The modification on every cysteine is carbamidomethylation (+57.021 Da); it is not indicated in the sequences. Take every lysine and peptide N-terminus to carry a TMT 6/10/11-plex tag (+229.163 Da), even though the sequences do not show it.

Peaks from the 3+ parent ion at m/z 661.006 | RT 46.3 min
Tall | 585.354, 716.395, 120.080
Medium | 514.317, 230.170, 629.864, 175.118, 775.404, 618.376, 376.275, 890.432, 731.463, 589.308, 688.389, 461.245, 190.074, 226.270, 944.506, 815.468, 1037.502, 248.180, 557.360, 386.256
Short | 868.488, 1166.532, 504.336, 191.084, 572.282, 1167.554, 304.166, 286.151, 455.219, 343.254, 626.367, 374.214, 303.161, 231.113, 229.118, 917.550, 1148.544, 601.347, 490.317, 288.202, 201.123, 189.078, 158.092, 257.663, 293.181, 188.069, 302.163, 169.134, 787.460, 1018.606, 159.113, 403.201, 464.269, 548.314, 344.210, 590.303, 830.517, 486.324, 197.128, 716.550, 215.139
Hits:
1) GVQAMVEFDSVQSAQR (0.99)
Mods: only the fixed ones | Molecular formula: C81[13C]4H138N23[15N]O28S | Monoisotopic mass: 1979.9938 Da | Matched intensity: 57% | Protein: Heterogeneous nuclear ribonucleoprotein L (HNRNPL, P14866) | Protein positions: 231-246 | Species: Homo sapiens | Specificity: one end was not made by the enzyme | Order taken from the database: G1-V2, S10-V11, A14-Q15
Peak identities: 120.080: F immonium, 158.092: y_1-17, 175.118: y_1, 201.123: internal VE-28, 229.118: internal VE, 230.170: intact tag, 286.151: y_2-17, 374.214: y_3, 386.256: b_2, 461.245: y_4, 486.324: a_3, 514.317: b_3, 557.360: a_4, 572.282: y_5-17, 585.354: b_4, 589.308: y_5, 716.395: b_5, 775.404: y_7, 815.468: b_6, 890.432: y_8, 944.506: b_7, 1037.502: y_9, 1166.532: y_10

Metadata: Biological source: Homo sapiens. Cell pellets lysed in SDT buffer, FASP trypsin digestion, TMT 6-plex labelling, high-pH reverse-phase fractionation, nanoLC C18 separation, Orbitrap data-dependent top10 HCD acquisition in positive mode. Sample details: strain: SaOS-2; material: osteosarcoma cells; tmt mix: MST4 overexpression and empty vector control, three replicates each. enzyme=trypsin. Instrument: Orbitrap Fusion, HCD.